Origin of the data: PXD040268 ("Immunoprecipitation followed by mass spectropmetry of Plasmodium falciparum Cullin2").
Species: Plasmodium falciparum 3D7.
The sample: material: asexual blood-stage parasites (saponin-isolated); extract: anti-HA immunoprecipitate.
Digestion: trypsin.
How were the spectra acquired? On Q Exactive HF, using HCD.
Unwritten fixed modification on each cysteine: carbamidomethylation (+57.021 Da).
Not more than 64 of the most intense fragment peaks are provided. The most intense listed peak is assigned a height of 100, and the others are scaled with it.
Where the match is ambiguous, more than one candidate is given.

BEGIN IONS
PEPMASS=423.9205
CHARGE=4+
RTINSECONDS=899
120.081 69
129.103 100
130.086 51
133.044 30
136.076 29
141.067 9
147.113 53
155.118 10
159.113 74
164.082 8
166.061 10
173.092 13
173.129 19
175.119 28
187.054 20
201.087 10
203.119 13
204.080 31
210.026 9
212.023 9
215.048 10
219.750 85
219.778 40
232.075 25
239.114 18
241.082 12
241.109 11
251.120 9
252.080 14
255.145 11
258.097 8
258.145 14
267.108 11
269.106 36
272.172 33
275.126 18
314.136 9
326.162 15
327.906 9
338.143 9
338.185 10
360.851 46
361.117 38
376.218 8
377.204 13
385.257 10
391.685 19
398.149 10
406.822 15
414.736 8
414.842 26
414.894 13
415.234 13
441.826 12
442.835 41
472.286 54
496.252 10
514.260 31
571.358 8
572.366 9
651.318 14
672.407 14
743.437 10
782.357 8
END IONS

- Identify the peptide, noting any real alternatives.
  {"CAEENCFMHHTEK": "99%"}

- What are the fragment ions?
  120.081 immonium F | 129.103 y1-H2O+ | 130.086 y1-NH3+ | 133.044 a1+ | 147.113 y1+ | 204.080 a2+ | 232.075 b2+ | 258.145 y2-H2O+ | 326.162 y5++ | 361.117 b3+ | 377.204 y3+ | 391.685 y6++ | 496.252 y4-H2O+ | 514.260 y4+ | 651.318 y5+ | 782.357 y6+

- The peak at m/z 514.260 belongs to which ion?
  The peak at m/z 514.260 belongs to y4+, i.e. the last 4 residues (HTEK), charge 1+.

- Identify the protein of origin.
  Complement C3 (C3, Q2UVX4, Bos taurus), residues 1511 to 1523.

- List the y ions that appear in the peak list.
  y1, y3, y4, y5 and y6.